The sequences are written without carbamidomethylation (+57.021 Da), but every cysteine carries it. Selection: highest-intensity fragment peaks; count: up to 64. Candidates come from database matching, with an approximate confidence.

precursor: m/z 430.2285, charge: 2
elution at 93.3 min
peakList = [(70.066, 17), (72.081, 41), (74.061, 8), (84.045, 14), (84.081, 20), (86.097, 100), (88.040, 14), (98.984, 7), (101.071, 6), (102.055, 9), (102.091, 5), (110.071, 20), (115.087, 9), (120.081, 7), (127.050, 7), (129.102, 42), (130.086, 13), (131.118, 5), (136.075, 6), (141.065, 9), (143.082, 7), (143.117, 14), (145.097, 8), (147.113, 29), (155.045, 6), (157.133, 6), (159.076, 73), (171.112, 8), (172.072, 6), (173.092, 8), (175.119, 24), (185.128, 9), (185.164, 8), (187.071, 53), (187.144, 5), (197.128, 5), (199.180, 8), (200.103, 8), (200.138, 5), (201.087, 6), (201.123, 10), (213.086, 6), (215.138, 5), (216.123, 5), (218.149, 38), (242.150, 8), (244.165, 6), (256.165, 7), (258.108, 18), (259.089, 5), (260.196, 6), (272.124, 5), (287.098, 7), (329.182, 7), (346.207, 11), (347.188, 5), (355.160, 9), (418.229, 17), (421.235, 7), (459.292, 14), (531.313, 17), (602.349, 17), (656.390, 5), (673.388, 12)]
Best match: DAAALAEAK
Conf.: 0.99
Modified residues: none | Calculated mass: 858.4447 Da | Cleavages seen: 7 of 8 | Organism: Danio rerio
Identified fragments:
* 84.05 = immonium E-H2O
* 84.08 = immonium K-NH3
* 86.10 = immonium L/I
* 88.04 = a1
* 102.06 = immonium E
* 115.09 = internal AA-CO
* 129.10 = y1-H2O
* 130.09 = y1-NH3
* 143.08 = internal AA
* 147.11 = y1
* 157.13 = internal AL-CO
* 159.08 = a2
* 173.09 = internal AE-CO
* 185.13 = internal AL
* 187.07 = b2
* 200.14 = y2-H2O
* 201.09 = internal AE
* 201.12 = y2-NH3
* 218.15 = y2
* 256.17 = internal AAL
* 258.11 = b3
* 272.12 = internal AEA
* 329.18 = y3-H2O
* 347.19 = y3
* 418.23 = y4
* 531.31 = y5
* 602.35 = y6
* 673.39 = y7

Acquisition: The sample comes from Danio rerio. Proteomics of whole brain homogenates from zebrafish larvae carrying the gabra1 sa43718 nonsense allele compared with wildtype siblings. Pools of nine brains per genotype with two biological replicates were analysed to find proteins with abnormal expression after loss of gabra1 function. Sample conditions: material: whole brain homogenate. The digesting enzyme was trypsin. The instrument was Q Exactive.